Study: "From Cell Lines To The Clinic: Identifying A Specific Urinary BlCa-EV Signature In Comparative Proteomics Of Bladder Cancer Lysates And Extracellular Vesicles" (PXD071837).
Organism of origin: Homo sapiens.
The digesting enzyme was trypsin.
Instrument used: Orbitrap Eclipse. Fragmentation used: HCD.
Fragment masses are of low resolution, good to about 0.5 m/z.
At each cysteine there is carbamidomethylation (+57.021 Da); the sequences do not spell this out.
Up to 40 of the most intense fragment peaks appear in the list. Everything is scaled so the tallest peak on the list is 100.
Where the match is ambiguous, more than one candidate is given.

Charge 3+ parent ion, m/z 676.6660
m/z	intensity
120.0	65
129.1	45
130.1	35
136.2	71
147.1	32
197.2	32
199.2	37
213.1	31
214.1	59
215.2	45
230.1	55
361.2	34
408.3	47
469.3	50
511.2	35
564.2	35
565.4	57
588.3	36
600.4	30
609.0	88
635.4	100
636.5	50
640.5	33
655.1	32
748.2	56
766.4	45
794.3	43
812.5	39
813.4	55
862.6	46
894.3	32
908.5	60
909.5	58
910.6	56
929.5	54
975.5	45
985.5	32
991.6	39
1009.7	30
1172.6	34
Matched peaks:
147.1 y1+ +K
408.3 y3+ +FN
564.2 y5+ +GV
635.4 y6+ +A
862.6 y8+ +NI
991.6 y9+ +E
609.0 y11++ +PQ
894.3 y16++
812.5 b7+
214.1 a2+
120.0 imm(F)
636.5 y6+ isotope
Match: QLPN[Deamidated]GDWPQENIAGVFNK - 80%; Q[Deamidated]LPNGDWPQENIAGVFNK - 10%
Protein match: Lanosterol synthase (LSS, P48449)
Position in protein: 681-698
Protein's organism: Homo sapiens